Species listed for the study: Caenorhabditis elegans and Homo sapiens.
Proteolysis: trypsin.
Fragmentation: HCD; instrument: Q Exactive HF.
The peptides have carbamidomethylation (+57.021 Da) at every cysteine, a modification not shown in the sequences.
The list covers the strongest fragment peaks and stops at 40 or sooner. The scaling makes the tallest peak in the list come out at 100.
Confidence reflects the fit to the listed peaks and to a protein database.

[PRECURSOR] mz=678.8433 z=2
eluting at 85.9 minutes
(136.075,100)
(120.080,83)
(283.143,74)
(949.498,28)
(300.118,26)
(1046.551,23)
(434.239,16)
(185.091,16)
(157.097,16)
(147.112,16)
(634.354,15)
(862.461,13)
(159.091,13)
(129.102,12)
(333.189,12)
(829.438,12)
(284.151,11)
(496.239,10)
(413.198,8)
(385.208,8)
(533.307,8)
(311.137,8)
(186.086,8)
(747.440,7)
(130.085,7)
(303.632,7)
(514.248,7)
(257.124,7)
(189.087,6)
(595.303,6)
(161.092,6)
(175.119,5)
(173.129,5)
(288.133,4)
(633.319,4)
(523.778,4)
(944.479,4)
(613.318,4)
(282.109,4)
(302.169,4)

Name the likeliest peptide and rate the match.
FYPSDITVTWK
How sure: 99%

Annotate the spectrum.
136.075,imm. Y
120.080,imm. F
283.143,a2
949.498,y8
300.118,PSD internal
1046.551,y9
434.239,y3
185.091,PS internal
157.097,PS-CO internal
147.112,y1
634.354,y5
862.461,y7
159.091,imm. W
129.102,y1-H2O
333.189,y2
533.307,y4
311.137,b2
747.440,y6
130.085,y1-NH3
514.248,PSDIT internal
288.133,TW internal
523.778,y9(2+)
613.318,PSDITV internal
282.109,PSD-H2O internal
302.169,TVT internal

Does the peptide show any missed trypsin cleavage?
Missed cleavages: none.

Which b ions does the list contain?
b2.

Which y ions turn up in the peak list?
y1, y2, y3, y4, y5, y6, y7, y8 and y9.